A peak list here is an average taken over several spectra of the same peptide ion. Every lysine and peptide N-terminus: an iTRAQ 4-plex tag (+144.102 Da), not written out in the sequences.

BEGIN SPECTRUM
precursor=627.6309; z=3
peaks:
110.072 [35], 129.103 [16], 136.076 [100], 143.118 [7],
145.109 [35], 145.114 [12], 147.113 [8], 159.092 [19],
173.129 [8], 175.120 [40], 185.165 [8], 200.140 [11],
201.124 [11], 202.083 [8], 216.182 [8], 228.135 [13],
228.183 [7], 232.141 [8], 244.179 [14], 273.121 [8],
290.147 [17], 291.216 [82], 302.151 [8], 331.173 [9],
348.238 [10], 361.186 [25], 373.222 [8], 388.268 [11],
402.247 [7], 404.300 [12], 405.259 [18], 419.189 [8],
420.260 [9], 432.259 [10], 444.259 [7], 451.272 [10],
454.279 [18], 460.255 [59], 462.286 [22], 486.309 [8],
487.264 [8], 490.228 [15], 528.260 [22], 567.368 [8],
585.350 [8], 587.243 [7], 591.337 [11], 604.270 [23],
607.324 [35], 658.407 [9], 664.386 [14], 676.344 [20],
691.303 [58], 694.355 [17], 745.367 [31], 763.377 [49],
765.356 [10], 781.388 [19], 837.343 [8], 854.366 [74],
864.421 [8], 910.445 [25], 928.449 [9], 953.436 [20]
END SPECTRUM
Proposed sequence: SEVFSSFVYSNAEDR
Estimated probability: 0.99
Monoisotopic mass: 1879.8710 Da | Bonds covered: 14 of 14 | Residues whose order the peaks leave open: none
Assigned peaks:
immonium Y 136.076
y7 854.366
b3 460.255
y6 691.303
b6-H2O 763.377
y1 175.120
cleaved tag 145.109
b4 607.324
b2 361.186
b7-H2O 910.445
y5 604.270
y8 953.436
b5-H2O 676.344
b6 781.388
b5 694.355
y2 290.147
y4 490.228
a3 432.259
b7 928.449
y3 419.189
b1 232.141
y2-NH3 273.121
SN internal 202.083
y7-NH3 837.343
y5-NH3 587.243

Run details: Organism of origin: Plasmodium falciparum. Which fragmentation method? HCD.